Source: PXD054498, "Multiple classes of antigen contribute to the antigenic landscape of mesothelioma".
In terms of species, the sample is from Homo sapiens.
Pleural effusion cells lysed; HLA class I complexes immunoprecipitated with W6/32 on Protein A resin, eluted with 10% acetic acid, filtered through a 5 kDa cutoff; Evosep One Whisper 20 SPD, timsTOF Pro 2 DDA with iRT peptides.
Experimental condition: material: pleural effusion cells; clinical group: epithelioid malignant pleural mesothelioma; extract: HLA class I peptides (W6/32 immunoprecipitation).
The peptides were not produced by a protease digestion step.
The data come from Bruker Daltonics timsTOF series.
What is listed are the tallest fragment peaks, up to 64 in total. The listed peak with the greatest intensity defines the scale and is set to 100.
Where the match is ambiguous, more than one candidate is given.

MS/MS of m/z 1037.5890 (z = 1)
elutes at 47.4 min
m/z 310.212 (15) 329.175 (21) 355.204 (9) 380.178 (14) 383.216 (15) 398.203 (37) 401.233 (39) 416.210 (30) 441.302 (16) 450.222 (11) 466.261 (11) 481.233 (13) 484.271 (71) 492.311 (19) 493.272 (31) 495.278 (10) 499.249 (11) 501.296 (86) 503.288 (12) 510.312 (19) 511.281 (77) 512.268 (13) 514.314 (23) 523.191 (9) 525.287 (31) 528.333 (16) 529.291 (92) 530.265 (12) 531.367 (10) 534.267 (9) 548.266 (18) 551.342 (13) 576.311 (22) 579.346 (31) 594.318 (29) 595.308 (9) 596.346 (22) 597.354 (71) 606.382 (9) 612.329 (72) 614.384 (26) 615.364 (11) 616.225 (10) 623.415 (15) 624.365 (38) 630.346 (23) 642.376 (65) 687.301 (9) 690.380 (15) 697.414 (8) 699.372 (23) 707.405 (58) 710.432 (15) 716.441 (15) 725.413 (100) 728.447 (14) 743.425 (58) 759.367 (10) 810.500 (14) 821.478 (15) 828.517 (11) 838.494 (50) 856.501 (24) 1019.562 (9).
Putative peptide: LQSSLITLY, very strong, 99%
Formula: C48H80N10O15
Monoisotopic mass: 1036.5805 Da
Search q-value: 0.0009
From protein: Serine incorporator 3 (SERINC3, Q13530)
Position in protein: 270-278
Measured neutral mass: 1036.582 Da
Identified fragments: b3 329.18 | b4-H2O 398.20 | internal-SSLI 401.23 | b4 416.21 | internal-LITL 441.30 | a5 501.30 | b5-H2O 511.28 | b5-NH3 512.27 | b5 529.29 | a6 614.38 | b6-H2O 624.37 | b6 642.38 | b7-H2O 725.41 | b7 743.43 | a8 828.52 | b8-H2O 838.49 | b8 856.50 | precursor-H2O 1019.56